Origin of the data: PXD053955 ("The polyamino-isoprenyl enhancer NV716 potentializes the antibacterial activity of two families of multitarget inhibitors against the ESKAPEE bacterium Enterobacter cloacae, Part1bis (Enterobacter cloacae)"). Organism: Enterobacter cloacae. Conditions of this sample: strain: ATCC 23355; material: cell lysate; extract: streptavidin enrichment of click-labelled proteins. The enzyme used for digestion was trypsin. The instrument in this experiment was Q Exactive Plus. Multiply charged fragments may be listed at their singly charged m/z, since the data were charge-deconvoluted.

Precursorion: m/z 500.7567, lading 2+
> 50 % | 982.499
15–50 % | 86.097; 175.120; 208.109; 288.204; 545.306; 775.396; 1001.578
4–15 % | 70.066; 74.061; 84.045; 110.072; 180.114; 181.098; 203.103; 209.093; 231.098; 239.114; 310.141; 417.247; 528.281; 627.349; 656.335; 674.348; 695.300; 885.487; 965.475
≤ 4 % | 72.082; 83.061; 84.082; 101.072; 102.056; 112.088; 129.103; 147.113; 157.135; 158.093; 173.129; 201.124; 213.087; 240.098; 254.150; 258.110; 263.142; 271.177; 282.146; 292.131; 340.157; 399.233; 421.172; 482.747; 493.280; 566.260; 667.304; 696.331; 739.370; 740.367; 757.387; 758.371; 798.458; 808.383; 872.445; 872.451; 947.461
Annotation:
y(6)	775.396
y(2)	288.204
y(4)	545.306
L/I immonium	86.097
y(1)	175.120
b(2)-H2O	208.109
b(2)-NH3	209.093
T immonium	74.061
y(3)	417.247
y(5)	674.348
P immonium	70.066
b(6)-H2O	695.300
y(5)-H2O	656.335
internal TE	231.098
y(4)-NH3	528.281
E-H2O immonium	84.045
internal TE-CO	203.103
b(3)-NH3	310.141
E immonium	102.056
y(1)-NH3	158.093
internal TE-H2O	213.087
y(6)-H2O	757.387
a(1)	101.072
y(6)-NH3	758.371
y(3)-H2O	399.233
internal EQ-H2O	240.098
y(2)-NH3	271.177
b(7)-H2O	808.383
R-NH3 immonium	112.088
b(5)-H2O	566.260
internal EQ	258.110
y(7)	872.445
First choice: QPTEQELR
Assignment confidence: 99%
Calculated mass: 999.4985 Da
Share of listed intensity explained: 53%
Bonds covered: 7 of 7
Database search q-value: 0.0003
Precursor neutral mass: 999.499 Da
Order not shown by the fragments: none